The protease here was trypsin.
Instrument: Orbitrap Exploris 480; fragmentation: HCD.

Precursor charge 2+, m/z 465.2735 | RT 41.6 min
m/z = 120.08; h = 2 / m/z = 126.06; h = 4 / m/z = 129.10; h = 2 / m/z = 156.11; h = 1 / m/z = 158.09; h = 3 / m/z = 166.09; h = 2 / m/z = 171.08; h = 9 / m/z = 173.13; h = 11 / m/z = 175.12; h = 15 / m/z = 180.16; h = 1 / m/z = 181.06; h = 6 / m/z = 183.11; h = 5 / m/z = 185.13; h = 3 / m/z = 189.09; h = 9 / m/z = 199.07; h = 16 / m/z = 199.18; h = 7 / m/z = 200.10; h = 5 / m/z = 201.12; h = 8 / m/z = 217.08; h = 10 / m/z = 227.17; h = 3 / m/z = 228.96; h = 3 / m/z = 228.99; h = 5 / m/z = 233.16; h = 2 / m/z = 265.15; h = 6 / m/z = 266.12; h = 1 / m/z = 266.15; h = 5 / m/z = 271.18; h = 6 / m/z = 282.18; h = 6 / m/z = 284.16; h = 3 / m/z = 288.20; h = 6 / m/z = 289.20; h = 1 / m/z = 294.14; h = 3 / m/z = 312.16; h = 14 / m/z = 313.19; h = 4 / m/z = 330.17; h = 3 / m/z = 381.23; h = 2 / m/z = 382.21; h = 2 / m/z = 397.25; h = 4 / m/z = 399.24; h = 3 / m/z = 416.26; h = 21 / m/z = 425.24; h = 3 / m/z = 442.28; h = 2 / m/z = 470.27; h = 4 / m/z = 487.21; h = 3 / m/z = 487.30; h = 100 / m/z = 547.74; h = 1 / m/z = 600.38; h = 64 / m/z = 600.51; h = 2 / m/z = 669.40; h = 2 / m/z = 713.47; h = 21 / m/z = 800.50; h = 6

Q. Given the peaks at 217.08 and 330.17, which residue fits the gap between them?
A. The distance between the peaks is 113.09, which fits the residue mass of leucine or isoleucine (L/I), 113.08.

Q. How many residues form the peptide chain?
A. The peptide is 8 residues long.

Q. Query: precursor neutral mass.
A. 928.532 Da, obtained as 2 × (m/z − 1.00728).

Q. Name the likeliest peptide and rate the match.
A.
- ESLLAQIR (confidence 99%)

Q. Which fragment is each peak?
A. 175.12 is y1+; 288.20 is y2+; 416.26 is y3+; 487.30 is y4+; 600.38 is y5+; 713.47 is y6+; 800.50 is y7+; 217.08 is b2+; 330.17 is b3+; 158.09 is y1-NH3+; 271.18 is y2-NH3+; 399.24 is y3-NH3+; 470.27 is y4-NH3+; 199.07 is b2-H2O+; 312.16 is b3-H2O+; 425.24 is b4-H2O+; 189.09 is a2+; 173.13 is internal SL-CO; 183.11 is internal SL-H2O; 185.13 is internal LA; 199.18 is internal LL-CO; 200.10 is internal AQ; 201.12 is internal SL; 227.17 is internal LL; 313.19 is internal LAQ

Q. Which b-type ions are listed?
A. b2 and b3.

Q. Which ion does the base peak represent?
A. m/z 487.30 is due to y4+, that is, the last 4 residues (AQIR), charge 1+.